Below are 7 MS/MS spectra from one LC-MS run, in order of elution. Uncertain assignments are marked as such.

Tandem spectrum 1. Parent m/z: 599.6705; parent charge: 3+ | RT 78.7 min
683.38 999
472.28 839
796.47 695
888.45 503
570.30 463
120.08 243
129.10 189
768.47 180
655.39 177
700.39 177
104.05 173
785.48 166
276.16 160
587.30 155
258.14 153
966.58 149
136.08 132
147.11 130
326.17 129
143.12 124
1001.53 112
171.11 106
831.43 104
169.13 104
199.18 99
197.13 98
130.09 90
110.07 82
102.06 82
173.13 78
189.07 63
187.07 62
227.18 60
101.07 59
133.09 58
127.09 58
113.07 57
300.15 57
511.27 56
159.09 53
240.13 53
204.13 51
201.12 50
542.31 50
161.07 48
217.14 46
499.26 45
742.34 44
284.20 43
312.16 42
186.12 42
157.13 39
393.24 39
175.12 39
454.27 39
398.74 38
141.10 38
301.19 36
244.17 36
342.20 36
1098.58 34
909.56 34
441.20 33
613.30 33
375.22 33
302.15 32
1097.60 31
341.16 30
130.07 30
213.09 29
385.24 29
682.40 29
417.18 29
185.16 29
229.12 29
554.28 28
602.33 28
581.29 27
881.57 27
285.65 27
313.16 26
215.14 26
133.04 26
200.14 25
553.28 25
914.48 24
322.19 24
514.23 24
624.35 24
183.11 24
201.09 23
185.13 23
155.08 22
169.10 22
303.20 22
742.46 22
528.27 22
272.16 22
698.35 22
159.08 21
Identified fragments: {"147.11": "y1 +K", "276.16": "y2 +E", "375.22": "y3 +V", "472.28": "y4 +P", "587.30": "y5 +D", "700.39": "y6 +L", "831.43": "y7 +M", "888.45": "y8 +G", "1001.53": "y9 +L", "499.26": "b4", "570.30": "b5 +A", "285.65": "b5^2", "683.38": "b6 +I", "796.47": "b7 +L", "398.74": "b7^2", "909.56": "b8 +L", "966.58": "b9 +G", "1097.60": "b10 +M", "129.10": "y1-H2O", "130.09": "y1-NH3", "258.14": "y2-H2O", "454.27": "y4-H2O", "553.28": "b5-NH3", "655.39": "a6", "768.47": "a7", "143.12": "internal LG-CO", "157.13": "internal LA-CO", "161.07": "internal GM-CO", "169.13": "internal PV-CO", "171.11": "internal LG", "185.13": "internal LA", "189.07": "internal GM", "197.13": "internal PV", "199.18": "internal IL-CO", "201.12": "internal DL-CO", "213.09": "internal DP", "227.18": "internal IL", "229.12": "internal DL", "284.20": "internal LLG", "300.15": "internal DLA", "302.15": "internal LGM", "312.16": "internal DPV", "326.17": "internal LDP", "417.18": "internal GMLD", "441.20": "internal DPVE", "102.06": "immonium E", "104.05": "immonium M"}
Peptide call: (+57.02)-GRDLAILLGMLDPVEK
Confidence: 50%
Not ruled out: GRD(+57.02)LAILLGMLDPVEK (prob. 15%); anything else (prob. 35%)
Same sequence; the site is what is uncertain.

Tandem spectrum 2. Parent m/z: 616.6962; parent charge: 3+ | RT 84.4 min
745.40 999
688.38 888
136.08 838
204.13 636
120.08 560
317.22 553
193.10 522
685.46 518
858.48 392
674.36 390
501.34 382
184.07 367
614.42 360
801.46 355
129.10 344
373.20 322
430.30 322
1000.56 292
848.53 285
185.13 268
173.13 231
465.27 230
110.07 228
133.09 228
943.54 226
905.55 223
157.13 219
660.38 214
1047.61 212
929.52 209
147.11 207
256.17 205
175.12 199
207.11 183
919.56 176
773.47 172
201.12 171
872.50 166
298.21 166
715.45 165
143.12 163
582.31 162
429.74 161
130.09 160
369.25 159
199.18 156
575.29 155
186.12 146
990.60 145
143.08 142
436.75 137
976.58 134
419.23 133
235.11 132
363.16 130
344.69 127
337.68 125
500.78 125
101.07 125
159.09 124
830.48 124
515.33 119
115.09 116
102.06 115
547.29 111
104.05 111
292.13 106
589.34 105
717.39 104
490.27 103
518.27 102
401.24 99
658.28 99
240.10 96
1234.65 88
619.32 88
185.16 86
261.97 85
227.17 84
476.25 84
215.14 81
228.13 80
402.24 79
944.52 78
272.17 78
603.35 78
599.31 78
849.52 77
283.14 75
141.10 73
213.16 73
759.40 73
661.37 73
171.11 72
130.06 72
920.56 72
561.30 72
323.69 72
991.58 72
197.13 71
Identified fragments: {"147.11": "y1 +K", "204.13": "y2 +G", "317.22": "y3 +L", "430.30": "y4 +L", "501.34": "y5 +A", "614.42": "y6 +L", "685.46": "y7 +A", "848.53": "y8 +Y", "919.56": "y9 +A", "990.60": "y10 +A", "575.29": "b4", "674.36": "b5 +V", "337.68": "b5^2", "745.40": "b6 +A", "373.20": "b6^2", "858.48": "b7 +I", "429.74": "b7^2", "929.52": "b8 +A", "465.27": "b8^2", "1000.56": "b9 +A", "500.78": "b9^2", "582.31": "b10^2 +Y", "1234.65": "b11 +A", "129.10": "y1-H2O", "130.09": "y1-NH3", "186.12": "y2-H2O", "830.48": "a7", "115.09": "internal AA-CO", "143.08": "internal AA", "143.12": "internal VA-CO", "157.13": "internal AI-CO", "171.11": "internal VA", "173.13": "internal TV-CO", "185.13": "internal AI", "199.18": "internal LL-CO", "201.12": "internal TV", "207.11": "internal AY-CO", "227.17": "internal LL", "235.11": "internal AY", "256.17": "internal AIA", "298.21": "internal LAL", "369.25": "internal ALAL", "419.23": "internal IAAY", "136.08": "immonium Y"}
Peptide call: (+57.02)-RPYTVAIAAYALALLGK
Confidence: 35%
Not ruled out: anything else (prob. 65%)

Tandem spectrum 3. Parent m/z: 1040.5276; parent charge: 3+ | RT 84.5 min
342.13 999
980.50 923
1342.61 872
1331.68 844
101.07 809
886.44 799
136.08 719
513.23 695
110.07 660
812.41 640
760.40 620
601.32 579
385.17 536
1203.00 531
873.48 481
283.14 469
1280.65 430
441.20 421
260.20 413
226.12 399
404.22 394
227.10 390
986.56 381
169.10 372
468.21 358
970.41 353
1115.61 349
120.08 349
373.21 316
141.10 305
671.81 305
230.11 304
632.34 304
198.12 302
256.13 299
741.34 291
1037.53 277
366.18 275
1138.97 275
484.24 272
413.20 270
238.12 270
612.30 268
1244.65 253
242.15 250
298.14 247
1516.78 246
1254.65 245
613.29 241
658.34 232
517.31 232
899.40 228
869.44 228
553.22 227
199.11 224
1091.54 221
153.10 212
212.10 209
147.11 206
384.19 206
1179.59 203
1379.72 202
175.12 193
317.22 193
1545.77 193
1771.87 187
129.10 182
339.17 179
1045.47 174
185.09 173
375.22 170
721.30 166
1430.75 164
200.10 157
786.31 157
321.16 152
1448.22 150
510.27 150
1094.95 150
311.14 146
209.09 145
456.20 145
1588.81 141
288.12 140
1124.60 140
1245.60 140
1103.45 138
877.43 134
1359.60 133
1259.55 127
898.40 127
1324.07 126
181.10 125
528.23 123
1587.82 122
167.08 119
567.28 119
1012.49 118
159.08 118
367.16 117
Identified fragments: {"147.11": "y1 +K", "260.20": "y2 +L", "375.22": "y3 +D", "601.32": "y5 +PE", "812.41": "y7 +PN", "980.50": "y9 +PA", "1179.59": "y11 +AQ", "1280.65": "y12 +T", "1379.72": "y13 +V", "1516.78": "y14 +H", "1587.82": "y15 +A", "1124.60": "y21^2", "1254.65": "y23^2 +EM", "226.12": "b2 +(+57.02)-AP", "384.19": "b4 +SA", "513.23": "b5 +E", "612.30": "b6 +V", "741.34": "b7 +E", "129.10": "y1-H2O", "1091.54": "y10-NH3", "1115.61": "y21-H2O^2", "366.18": "b4-H2O", "101.07": "a1", "198.12": "a2", "238.12": "internal PSA-H2O", "256.13": "internal PSA", "288.12": "internal SAE", "342.13": "internal PED", "385.17": "internal PSAE", "484.24": "internal PSAEV", "553.22": "internal PNPED", "110.07": "immonium H", "136.08": "immonium Y", "1588.81": "y15 13C"}
Peptide call: (+57.02)-APSAEVEMTAYVILAHVTAQPAPNPEDLK
Confidence: 25%
Not ruled out: anything else (prob. 75%)

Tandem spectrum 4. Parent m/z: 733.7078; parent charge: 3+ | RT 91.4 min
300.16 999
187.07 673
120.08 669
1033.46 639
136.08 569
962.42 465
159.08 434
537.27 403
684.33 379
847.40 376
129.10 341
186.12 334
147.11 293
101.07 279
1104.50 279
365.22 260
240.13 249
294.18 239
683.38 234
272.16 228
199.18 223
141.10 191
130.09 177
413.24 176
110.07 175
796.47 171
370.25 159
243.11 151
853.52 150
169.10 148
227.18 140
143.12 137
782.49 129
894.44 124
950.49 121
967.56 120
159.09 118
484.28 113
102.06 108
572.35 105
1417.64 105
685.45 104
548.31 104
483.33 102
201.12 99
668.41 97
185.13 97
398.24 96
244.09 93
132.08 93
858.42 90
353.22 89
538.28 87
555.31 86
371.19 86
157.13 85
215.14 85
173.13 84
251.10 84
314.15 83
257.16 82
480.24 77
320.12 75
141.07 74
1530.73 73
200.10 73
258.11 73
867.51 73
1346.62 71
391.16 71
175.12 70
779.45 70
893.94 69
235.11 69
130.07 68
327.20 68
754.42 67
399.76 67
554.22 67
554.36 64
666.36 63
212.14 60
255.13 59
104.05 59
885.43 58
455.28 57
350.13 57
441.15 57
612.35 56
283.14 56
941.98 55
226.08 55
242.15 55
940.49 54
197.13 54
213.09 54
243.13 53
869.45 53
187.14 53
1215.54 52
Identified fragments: {"147.11": "y1 +K", "294.18": "y2 +F", "365.22": "y3 +A", "480.24": "y4 +D", "537.27": "y5 +G", "684.33": "y6 +F", "847.40": "y7 +Y", "962.42": "y8 +D", "1033.46": "y9 +A", "1104.50": "y10 +A", "1346.62": "y12 +NQ", "1417.64": "y13 +A", "1530.73": "y14 +L", "858.42": "y15^2 +K(+57.02)", "893.94": "y16^2 +A", "950.49": "y17^2 +I", "187.07": "b2 +DA", "300.16": "b3 +I", "413.24": "b4 +I", "484.28": "b5 +A", "782.49": "b7 +K(+57.02)L", "853.52": "b8 +A", "967.56": "b9 +N", "548.31": "b10^2 +Q", "129.10": "y1-H2O", "130.09": "y1-NH3", "1215.54": "y11-NH3", "885.43": "y16-NH3^2", "159.08": "a2", "272.16": "a3", "157.13": "internal AI-CO", "185.13": "internal AI", "199.18": "internal II-CO", "200.10": "internal QA", "227.18": "internal II", "243.11": "internal NQ", "244.09": "internal GDA", "257.16": "internal AK(+57.02)", "258.11": "internal AAD", "314.15": "internal ANQ", "320.12": "internal FGD", "350.13": "internal ADY", "370.25": "internal IAK(+57.02)", "391.16": "internal FGDA", "483.33": "internal IIAK(+57.02)", "101.07": "immonium Q", "120.08": "immonium F", "136.08": "immonium Y", "894.44": "y16^2 13C"}
Peptide call: DAIIAK(+57.02)LANQAADYFGDAFK
Confidence: 90%
Molecular formula: C100H151N25O31
Matched intensity: 70%
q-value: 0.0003

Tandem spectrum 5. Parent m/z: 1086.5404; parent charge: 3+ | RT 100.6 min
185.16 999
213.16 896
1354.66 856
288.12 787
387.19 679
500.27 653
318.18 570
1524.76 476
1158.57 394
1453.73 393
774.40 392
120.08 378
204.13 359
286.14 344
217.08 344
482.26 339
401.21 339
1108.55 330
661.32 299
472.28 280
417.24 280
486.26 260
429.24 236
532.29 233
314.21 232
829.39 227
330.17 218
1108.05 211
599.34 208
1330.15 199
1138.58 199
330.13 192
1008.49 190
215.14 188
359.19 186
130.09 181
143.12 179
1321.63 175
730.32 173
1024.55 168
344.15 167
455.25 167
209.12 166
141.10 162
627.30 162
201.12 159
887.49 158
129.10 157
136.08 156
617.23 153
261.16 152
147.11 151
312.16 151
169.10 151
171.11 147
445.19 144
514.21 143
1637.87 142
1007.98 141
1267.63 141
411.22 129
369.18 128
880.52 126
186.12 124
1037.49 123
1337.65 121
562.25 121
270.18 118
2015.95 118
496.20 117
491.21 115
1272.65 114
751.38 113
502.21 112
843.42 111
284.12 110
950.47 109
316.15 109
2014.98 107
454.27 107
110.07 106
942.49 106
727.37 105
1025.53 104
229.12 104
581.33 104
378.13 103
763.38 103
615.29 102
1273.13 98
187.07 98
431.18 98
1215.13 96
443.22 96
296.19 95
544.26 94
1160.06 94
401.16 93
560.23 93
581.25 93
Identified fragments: {"204.13": "y1 +K(+57.02)", "318.18": "y2 +N", "417.24": "y3 +V", "661.32": "y5 +ED", "774.40": "y6 +L", "887.49": "y7 +I", "1024.55": "y8 +H", "1138.58": "y9 +N", "1267.63": "y10 +E", "1354.66": "y11 +S", "1453.73": "y12 +V", "727.37": "y12^2", "1524.76": "y13 +A", "1637.87": "y14 +L", "950.47": "y16^2 +DF", "2014.98": "y17 +D", "1007.98": "y17^2", "1108.05": "y19^2 +SI", "1158.57": "y20^2 +T", "1215.13": "y21^2 +I", "1272.65": "y22^2 +D", "1330.15": "y23^2 +D", "213.16": "b2 +VL", "314.21": "b3 +T", "429.24": "b4 +D", "500.27": "b5 +A", "599.34": "b6 +V", "829.39": "b8 +DD", "942.49": "b9 +I", "186.12": "y1-H2O", "1337.65": "y11-NH3", "1321.63": "y23-NH3^2", "296.19": "b3-H2O", "411.22": "b4-H2O", "482.26": "b5-H2O", "581.33": "b6-H2O", "1025.53": "b10-H2O", "185.16": "a2", "472.28": "a5", "143.12": "internal AV-CO", "171.11": "internal AV", "187.07": "internal DA", "201.12": "internal SI", "215.14": "internal LT", "217.08": "internal TD", "229.12": "internal DI", "286.14": "internal DAV", "288.12": "internal TDA", "312.16": "internal LTD-H2O", "316.15": "internal SID", "330.13": "internal VDD", "330.17": "internal LTD", "344.15": "internal DDI", "378.13": "internal DDF", "387.19": "internal TDAV", "431.18": "internal SIDD", "443.22": "internal VDDI", "445.19": "internal DDIT", "491.21": "internal IDDF", "110.07": "immonium H", "120.08": "immonium F", "1008.49": "y17^2 13C", "1108.55": "y19^2 13C"}
Peptide call: VLTDAVDDITSIDDFLAVSENHILEDVNK(+57.02)
Confidence: 20%
Not ruled out: VLTDAVDDITSIDDFLAVSENHILE(+57.02)DVNK (prob. 15%); VLTDAVDDITSIDDFLAVSENHILED(+57.02)VNK (prob. 15%); anything else (prob. 50%)
Same sequence; the site is what is uncertain.

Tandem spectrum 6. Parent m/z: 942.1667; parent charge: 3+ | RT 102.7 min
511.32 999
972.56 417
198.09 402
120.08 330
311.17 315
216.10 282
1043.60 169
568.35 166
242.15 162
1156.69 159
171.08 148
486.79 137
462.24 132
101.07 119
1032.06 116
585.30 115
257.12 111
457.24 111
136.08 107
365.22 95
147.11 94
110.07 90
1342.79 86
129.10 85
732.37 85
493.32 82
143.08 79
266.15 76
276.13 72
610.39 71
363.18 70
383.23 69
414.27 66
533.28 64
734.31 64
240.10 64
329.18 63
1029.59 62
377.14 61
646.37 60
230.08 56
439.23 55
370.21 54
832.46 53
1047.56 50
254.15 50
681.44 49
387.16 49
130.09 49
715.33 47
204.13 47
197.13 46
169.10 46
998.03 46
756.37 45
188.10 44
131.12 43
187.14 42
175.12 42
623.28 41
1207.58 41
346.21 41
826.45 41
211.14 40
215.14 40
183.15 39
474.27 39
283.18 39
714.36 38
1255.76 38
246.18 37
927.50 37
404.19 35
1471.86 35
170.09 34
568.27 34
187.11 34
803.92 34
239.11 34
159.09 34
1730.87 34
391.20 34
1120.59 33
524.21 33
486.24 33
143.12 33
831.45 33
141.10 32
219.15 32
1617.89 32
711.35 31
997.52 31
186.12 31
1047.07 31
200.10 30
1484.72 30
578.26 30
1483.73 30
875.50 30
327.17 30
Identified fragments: {"147.11": "y1 +K", "246.18": "y2 +V", "414.27": "y4 +PA", "511.32": "y5 +P", "610.39": "y6 +V", "972.56": "y10", "486.79": "y10^2", "1043.60": "y11 +A", "1156.69": "y12 +L", "1255.76": "y13 +V", "1342.79": "y14 +S", "1047.07": "y20^2", "1120.59": "y21^2 +F", "216.10": "b2 +(+57.02)-GT", "329.18": "b3 +L", "457.24": "b4 +Q", "585.30": "b5 +Q", "732.37": "b6 +F", "1207.58": "b10", "129.10": "y1-H2O", "130.09": "y1-NH3", "198.09": "b2-H2O", "311.17": "b3-H2O", "439.23": "b4-H2O", "568.27": "b5-NH3", "714.36": "b6-H2O", "188.10": "a2", "141.10": "internal AP-CO", "169.10": "internal AP", "187.11": "internal SV", "187.14": "internal TL-CO", "197.13": "internal VP", "215.14": "internal TL", "230.08": "internal DN", "242.15": "internal LQ", "257.12": "internal QQ", "266.15": "internal PPA", "276.13": "internal QF", "363.18": "internal APGH", "365.22": "internal AVPP", "370.21": "internal LQQ", "377.14": "internal DNF", "404.19": "internal QQF", "462.24": "internal PGHAV", "524.21": "internal DNFF", "101.07": "immonium Q", "110.07": "immonium H", "120.08": "immonium F", "1047.56": "y20^2 13C"}
Peptide call: (+57.02)-GTLQQFVDNFFQSVLAPGHAVPPAVK
Confidence: 70%
Not ruled out: anything else (prob. 30%)

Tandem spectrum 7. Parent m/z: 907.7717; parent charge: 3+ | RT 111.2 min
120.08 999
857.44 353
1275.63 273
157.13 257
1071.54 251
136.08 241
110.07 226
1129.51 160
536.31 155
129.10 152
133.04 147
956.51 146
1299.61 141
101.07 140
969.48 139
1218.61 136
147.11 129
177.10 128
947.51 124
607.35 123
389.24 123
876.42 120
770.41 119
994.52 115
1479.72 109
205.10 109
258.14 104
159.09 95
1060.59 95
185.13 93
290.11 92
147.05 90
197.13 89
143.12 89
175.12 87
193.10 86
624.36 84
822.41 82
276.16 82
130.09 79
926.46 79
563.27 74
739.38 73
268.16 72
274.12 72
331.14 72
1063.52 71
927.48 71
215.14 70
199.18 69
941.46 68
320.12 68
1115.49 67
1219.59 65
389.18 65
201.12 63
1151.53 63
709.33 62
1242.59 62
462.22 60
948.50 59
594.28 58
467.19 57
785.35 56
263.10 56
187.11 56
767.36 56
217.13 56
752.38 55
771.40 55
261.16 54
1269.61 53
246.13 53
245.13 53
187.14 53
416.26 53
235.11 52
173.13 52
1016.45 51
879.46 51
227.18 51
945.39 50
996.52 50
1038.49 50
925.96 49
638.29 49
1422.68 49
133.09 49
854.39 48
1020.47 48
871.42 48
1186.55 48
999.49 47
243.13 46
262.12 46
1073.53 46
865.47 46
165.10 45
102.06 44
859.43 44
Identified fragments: {"147.11": "y1 +K", "276.16": "y2 +E", "389.24": "y3 +L", "536.31": "y4 +F", "607.35": "y5 +A", "770.41": "y6 +Y", "857.44": "y7 +S", "956.51": "y8 +V", "1071.54": "y9 +D", "1218.61": "y10 +F", "1275.63": "y11 +G", "1479.72": "y13 +GF", "185.13": "b2 +AI", "709.33": "b7", "822.41": "b8 +L", "969.48": "b9 +F", "1129.51": "b10 +C(+57.02)", "1242.59": "b11 +L", "1299.61": "b12 +G", "129.10": "y1-H2O", "130.09": "y1-NH3", "258.14": "y2-H2O", "157.13": "a2", "173.13": "internal SL-CO", "177.10": "internal GF-CO", "187.11": "internal VS", "201.12": "internal SL", "205.10": "internal GF", "215.14": "internal LE-CO", "235.11": "internal YA", "243.13": "internal LE", "246.13": "internal C(+57.02)L-CO", "261.16": "internal LF", "262.12": "internal GFG", "263.10": "internal FD", "274.12": "internal C(+57.02)L", "320.12": "internal GFD", "331.14": "internal C(+57.02)LG", "467.19": "internal FGFD", "101.07": "immonium Q", "102.06": "immonium E", "110.07": "immonium H", "120.08": "immonium F", "133.04": "immonium C(cam)", "136.08": "immonium Y"}
Peptide call: AIN(+0.98)GQHSLFC(+57.02)LGFGFDVSYAFLEK
Confidence: 95%
Molecular formula: C127H181N29O36S
Matched intensity: 63%
Source protein: Inter-alpha-trypsin inhibitor heavy chain H4 (ITIH4, Q3T052)
Residues: 406-429

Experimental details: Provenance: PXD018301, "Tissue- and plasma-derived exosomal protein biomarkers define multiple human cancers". The study covers Homo sapiens and Mus musculus. Sample details: strain: 4T1 (breast cancer cell line); material: exosomes from cell culture supernatant; extract: sequential ultracentrifugation, tryptic digest. Proteins were subjected to digestion with trypsin. Fragmentation technique: HCD.